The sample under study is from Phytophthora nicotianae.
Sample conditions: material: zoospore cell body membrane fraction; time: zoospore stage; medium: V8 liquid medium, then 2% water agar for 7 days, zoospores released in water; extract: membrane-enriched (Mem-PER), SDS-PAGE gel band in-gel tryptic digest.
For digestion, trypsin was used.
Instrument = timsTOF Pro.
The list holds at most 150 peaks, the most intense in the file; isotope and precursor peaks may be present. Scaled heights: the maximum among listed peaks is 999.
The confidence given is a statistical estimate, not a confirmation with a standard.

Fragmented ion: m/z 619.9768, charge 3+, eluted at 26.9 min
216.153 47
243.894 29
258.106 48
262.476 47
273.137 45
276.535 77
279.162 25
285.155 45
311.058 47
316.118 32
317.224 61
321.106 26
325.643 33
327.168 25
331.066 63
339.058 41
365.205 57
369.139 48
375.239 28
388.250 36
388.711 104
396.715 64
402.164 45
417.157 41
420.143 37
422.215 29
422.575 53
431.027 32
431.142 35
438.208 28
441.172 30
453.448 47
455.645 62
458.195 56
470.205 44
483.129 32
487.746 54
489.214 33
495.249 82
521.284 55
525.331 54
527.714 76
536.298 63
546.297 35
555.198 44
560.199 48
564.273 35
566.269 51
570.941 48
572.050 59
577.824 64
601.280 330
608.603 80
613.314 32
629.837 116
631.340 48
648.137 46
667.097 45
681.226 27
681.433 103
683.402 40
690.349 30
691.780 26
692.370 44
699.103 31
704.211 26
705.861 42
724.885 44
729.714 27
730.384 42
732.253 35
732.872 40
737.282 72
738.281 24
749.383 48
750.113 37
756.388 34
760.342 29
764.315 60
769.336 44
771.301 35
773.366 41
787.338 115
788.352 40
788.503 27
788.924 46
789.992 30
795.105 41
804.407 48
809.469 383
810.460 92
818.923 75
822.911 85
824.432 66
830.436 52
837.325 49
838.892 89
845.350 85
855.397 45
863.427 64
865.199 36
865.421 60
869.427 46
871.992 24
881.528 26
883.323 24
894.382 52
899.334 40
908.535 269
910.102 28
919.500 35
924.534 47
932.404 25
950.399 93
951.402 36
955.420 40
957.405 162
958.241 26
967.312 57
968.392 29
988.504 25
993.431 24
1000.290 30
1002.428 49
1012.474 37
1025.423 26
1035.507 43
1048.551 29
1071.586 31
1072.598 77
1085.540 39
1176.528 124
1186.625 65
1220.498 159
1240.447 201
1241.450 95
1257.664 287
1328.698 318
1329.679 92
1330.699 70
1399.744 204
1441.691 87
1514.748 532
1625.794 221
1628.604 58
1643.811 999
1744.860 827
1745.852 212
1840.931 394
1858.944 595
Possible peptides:
1. LTEDAAADYVQGVHALGK: 90%
Formula: C81H128N22O28
Matched intensity: 42%
Neutral mass: 1856.909 Da
Ion assignments: y3 = 317.22, y4 = 388.25, y8 = 809.47, y9 = 908.54, y10 = 1071.59, y10^2 = 536.30, y11 = 1186.63, y12 = 1257.66, y13 = 1328.70, y14 = 1399.74, y15 = 1514.75, y16 = 1643.81, y17 = 1744.86, b6 = 601.28, b8 = 787.34, b9 = 950.40, y8-NH3^2 = 396.72, y15-NH3^2 = 749.38, y16-H2O = 1625.79, b8-H2O = 769.34, b9-H2O = 932.40, int. VQG = 285.16, int. QGVH = 422.22, b9 13C = 951.40, y17 13C = 1745.85